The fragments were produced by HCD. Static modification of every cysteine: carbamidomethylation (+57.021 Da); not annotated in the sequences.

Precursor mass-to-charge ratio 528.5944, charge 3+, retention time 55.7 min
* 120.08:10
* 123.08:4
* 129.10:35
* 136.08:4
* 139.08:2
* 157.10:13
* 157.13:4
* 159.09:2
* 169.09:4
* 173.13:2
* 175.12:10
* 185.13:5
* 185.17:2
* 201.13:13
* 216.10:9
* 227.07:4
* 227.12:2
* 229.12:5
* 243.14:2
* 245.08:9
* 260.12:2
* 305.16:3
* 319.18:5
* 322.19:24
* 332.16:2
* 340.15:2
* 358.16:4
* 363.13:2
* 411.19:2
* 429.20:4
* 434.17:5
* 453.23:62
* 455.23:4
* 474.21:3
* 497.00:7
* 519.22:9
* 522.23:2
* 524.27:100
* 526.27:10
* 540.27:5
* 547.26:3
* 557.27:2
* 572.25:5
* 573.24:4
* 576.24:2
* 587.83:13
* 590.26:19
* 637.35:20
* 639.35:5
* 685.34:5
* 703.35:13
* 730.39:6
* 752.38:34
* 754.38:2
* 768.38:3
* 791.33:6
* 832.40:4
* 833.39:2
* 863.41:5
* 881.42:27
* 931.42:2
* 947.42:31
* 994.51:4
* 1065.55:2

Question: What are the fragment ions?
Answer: 175.12 is y1 +R, 322.19 is y2 +F, 453.23 is y3 +M, 227.12 is y3(2+), 524.27 is y4 +A, 637.35 is y5 +L, 319.18 is y5(2+), 752.38 is y6 +D, 881.42 is y7 +E, 994.51 is y8 +L, 1065.55 is y9 +A, 157.10 is b2 +GV, 519.22 is b5 +SQM(ox), 590.26 is b6 +A, 703.35 is b7 +L, 832.40 is b8 +E, 947.42 is b9 +D, 305.16 is y2-NH3, 863.41 is y7-H2O, 455.23 is b5-CH4SO, 526.27 is b6-CH4SO, 572.25 is b6-H2O, 639.35 is b7-CH4SO, 685.34 is b7-H2O, 129.10 is a2, 157.13 is internal AL-CO, 185.13 is internal AL, 201.13 is internal DL-CO, 216.10 is internal SQ, 227.07 is internal ED-H2O, 229.12 is internal DL, 243.14 is internal LE, 245.08 is internal ED, 332.16 is internal M(ox)AL, 340.15 is internal LED-H2O, 358.16 is internal LED, 363.13 is internal SQM(ox), 429.20 is internal ALED, 434.17 is internal SQM(ox)A, 120.08 is Imm-F

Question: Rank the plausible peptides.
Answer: GVSQM(ox)ALEDLAMFR (99%)

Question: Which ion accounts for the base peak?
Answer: At m/z 524.27: y4, corresponding to the last 4 residues (AMFR), charge 1+.

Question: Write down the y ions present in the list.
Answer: y1, y2, y3, y4, y5, y6, y7, y8 and y9.

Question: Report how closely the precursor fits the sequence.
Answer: By calculation the m/z is 528.5901, which means an error of +8.2 ppm.

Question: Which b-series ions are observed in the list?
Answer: b2, b5, b6, b7, b8 and b9.